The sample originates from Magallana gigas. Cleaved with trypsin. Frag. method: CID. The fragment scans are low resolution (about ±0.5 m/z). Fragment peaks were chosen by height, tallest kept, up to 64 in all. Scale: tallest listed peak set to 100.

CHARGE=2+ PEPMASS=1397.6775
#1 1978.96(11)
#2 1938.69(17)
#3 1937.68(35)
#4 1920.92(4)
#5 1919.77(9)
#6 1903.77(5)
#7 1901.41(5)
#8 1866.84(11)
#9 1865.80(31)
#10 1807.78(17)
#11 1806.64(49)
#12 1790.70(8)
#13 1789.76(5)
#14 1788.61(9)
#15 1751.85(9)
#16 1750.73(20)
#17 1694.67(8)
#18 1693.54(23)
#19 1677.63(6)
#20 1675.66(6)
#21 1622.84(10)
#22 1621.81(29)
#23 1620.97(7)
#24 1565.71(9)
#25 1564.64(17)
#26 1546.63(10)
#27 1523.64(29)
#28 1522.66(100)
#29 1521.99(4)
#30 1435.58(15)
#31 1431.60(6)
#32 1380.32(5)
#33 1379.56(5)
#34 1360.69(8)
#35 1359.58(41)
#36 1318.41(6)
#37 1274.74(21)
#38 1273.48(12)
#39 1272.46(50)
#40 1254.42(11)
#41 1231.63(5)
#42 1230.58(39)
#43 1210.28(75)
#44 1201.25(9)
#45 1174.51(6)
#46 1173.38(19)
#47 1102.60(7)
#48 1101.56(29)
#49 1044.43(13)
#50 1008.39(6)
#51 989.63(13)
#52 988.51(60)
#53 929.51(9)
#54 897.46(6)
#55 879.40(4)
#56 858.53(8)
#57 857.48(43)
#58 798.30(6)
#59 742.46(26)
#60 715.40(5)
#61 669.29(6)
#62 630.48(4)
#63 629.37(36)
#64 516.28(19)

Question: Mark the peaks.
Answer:
| m/z | ion |
|---|---|
| 516.28 | y4 |
| 629.37 | y5 |
| 742.46 | y6 |
| 857.48 | y7 |
| 988.51 | y8 |
| 1101.56 | y9 |
| 1230.58 | y10 |
| 1359.58 | y11 |
| 1522.66 | y12 |
| 1621.81 | y13 |
| 1750.73 | y14 |
| 1865.80 | y15 |
| 1978.96 | y16 |
| 1210.28 | y20++ |
| 1274.74 | y21++ |
| 715.40 | b6 |
| 929.51 | b8 |
| 1044.43 | b9 |
| 1173.38 | b10 |
| 1272.46 | b11 |
| 1435.58 | b12 |
| 1564.64 | b13 |
| 1693.54 | b14 |
| 1806.64 | b15 |
| 1937.68 | b16 |
| 1201.25 | y20-H2O++ |
| 798.30 | b7-H2O |
| 1254.42 | b11-H2O |
| 1546.63 | b13-H2O |
| 1675.66 | b14-H2O |
| 1788.61 | b15-H2O |
| 1919.77 | b16-H2O |
| 630.48 | y5 iso1 |
| 858.53 | y7 iso1 |
| 989.63 | y8 iso1 |
| 1102.60 | y9 iso1 |
| 1174.51 | b10 iso1 |
| 1231.63 | y10 iso1 |
| 1273.48 | b11 iso1 |
| 1360.69 | y11 iso1 |
| 1523.64 | y12 iso1 |
| 1565.71 | b13 iso1 |
| 1622.84 | y13 iso1 |
| 1694.67 | b14 iso1 |
| 1751.85 | y14 iso1 |
| 1789.76 | b15-H2O iso1 |
| 1807.78 | b15 iso1 |
| 1866.84 | y15 iso1 |
| 1920.92 | b16-H2O iso1 |
| 1938.69 | b16 iso1 |

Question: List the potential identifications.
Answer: FVEPLETLDEVYEEIMDLLEDPR 0.99

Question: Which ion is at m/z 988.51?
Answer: The ion y8 gives the peak at m/z 988.51; it corresponds to the last 8 residues (MDLLEDPR), charge 1+.

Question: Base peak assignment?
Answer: The peak at m/z 1522.66 is the ion y12, which here means the last 12 residues (YEEIMDLLEDPR), charge 1+.